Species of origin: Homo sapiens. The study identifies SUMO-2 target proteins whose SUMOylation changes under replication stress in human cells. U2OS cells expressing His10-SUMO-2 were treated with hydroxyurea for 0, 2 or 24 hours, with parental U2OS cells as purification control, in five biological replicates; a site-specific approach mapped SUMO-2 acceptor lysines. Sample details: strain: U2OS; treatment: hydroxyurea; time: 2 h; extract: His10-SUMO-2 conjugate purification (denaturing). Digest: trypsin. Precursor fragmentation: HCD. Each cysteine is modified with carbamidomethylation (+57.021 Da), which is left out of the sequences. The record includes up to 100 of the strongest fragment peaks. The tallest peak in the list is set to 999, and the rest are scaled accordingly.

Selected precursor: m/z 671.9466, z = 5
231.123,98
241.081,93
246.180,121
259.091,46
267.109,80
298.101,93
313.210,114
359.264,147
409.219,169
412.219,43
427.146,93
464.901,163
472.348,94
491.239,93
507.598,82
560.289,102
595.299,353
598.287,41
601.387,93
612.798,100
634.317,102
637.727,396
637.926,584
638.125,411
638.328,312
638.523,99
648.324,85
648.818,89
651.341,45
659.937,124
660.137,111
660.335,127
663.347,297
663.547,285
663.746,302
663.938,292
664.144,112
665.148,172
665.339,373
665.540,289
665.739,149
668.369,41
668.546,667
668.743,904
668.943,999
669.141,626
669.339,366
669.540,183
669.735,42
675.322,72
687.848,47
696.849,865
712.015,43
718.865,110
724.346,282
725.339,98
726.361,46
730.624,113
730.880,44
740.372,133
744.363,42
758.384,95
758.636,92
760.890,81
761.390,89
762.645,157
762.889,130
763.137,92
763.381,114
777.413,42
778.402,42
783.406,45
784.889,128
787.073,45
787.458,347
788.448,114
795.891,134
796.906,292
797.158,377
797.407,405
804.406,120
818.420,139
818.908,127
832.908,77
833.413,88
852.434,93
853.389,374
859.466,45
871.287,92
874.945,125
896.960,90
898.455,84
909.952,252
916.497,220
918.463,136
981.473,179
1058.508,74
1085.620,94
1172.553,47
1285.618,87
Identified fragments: 409.219: y(3) +YAR, 595.299: y(4) +W, 724.346: y(5) +E, 853.389: y(6) +E, 981.473: y(7) +K, 491.239: y(7)^2, 612.798: y(10)^2 +SGV, 648.324: y(11)^2 +A, 696.849: y(12)^2 +P, 464.901: y(12)^3, 760.890: y(13)^2 +K, 507.598: y(13)^3, 818.420: y(14)^2 +D, 874.945: y(15)^2 +L, 797.407: y(20)^3, 637.727: y(27)^5, 740.372: b(12)^2, 804.406: b(13)^2 +Q, 918.463: b(15)^2 +LD, 560.289: y(9)-H2O^2, 687.848: y(12)-H2O^2, 761.390: b(6)-NH3, 675.322: b(11)-NH3^2, 795.891: b(13)-NH3^2, 852.434: b(14)-NH3^2, 909.952: b(15)-NH3^2, 668.546: p-NH3^5, 412.219: int. DKPA, 637.926: y(27)^5 13C, 638.125: y(27)^5 13C2, 638.328: y(27)^5 13C3, 668.743: p-NH3^5 13C, 668.943: p-NH3^5 13C2, 669.141: p-NH3^5 13C3
Plausible peptides: {"(carb)-KHELLNSTREDLQLDKPASGVKEEWYAR": "90%"}
Error: +0.3 ppm
Explained intensity: 53%
Bond coverage: 14 of 27
Source protein: General transcription factor II-I (GTF2I, P78347)
Protein positions: 435-462
Stretches of unproven order: H2-T8, R9-L12, S19-V21, Y26-R28